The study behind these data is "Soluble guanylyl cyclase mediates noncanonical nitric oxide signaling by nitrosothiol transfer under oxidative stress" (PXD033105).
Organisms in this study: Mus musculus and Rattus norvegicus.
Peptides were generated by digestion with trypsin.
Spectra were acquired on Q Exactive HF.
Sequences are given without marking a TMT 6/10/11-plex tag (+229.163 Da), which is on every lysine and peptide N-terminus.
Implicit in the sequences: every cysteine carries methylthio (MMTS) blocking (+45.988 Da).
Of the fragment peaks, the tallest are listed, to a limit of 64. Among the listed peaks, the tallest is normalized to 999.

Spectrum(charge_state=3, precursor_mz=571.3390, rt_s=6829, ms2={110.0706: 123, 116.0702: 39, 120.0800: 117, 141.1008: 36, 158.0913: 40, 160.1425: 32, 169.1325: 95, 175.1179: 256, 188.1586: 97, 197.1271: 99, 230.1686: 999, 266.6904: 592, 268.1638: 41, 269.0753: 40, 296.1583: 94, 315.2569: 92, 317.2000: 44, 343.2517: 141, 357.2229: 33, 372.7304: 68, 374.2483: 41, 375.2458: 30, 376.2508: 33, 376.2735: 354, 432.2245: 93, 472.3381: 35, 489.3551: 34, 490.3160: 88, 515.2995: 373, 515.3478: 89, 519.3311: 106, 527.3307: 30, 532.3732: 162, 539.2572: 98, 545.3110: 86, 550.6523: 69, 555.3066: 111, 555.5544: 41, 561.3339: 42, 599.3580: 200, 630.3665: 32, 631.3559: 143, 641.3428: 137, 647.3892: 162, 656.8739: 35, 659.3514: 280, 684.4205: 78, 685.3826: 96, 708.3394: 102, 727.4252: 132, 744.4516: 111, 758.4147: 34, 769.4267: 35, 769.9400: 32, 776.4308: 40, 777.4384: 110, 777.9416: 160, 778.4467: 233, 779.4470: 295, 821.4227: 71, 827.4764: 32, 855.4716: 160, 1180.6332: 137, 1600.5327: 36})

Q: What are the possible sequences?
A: {"IGDGSPVLPDKR": 0.99}

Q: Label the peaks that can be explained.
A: y1-NH3 at 158.09 | internal PV-CO at 169.13 | y1 at 175.12 | internal PV at 197.13 | tag ion at 230.17 | y2++ at 266.69 | a1 at 315.26 | b1 at 343.25 | y4++ at 372.73 | b3 at 515.30 | y2-NH3 at 515.35 | y7++ at 527.33 | y2 at 532.37 | y9++ at 599.36 | a5 at 631.36 | b5-H2O at 641.34 | y10++ at 656.87 | b5 at 659.35 | y11++ at 685.38 | y4-NH3 at 727.43 | y4 at 744.45 | a7 at 827.48 | b7 at 855.47 | b10 at 1180.63